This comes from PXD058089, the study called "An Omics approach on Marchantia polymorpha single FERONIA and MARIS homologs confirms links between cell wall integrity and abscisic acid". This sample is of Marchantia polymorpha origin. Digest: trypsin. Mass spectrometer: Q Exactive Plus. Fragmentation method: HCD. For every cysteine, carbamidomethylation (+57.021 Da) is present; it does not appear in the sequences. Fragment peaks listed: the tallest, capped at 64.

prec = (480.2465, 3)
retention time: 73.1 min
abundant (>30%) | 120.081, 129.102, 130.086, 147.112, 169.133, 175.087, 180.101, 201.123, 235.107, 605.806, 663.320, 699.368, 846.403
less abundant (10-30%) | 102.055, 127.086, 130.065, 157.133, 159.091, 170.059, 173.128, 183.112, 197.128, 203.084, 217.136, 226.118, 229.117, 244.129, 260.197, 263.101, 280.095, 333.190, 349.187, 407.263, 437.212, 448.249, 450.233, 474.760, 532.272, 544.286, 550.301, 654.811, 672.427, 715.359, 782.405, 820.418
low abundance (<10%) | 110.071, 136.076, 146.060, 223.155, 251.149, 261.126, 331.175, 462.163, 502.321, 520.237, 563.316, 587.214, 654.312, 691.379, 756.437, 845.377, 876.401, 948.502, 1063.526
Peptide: LDFDKEQITW[Oxidation]K
Assignment confidence: likely
Peak identities:
* 102.055 = immonium E
* 120.081 = immonium F
* 129.102 = y1-H2O
* 130.086 = y1-NH3
* 147.112 = y1
* 159.091 = immonium W
* 201.123 = a2
* 229.117 = b2
* 331.175 = y2-H2O
* 349.187 = y2
* 450.233 = y3
* 474.760 = y7^2
* 520.237 = FDKE internal
* 532.272 = y8^2
* 563.316 = y4
* 605.806 = y9^2
* 654.312 = y10-H2O^2
* 654.811 = y10-NH3^2
* 663.320 = y10^2
* 691.379 = y5
* 820.418 = y6
* 876.401 = b7
* 948.502 = y7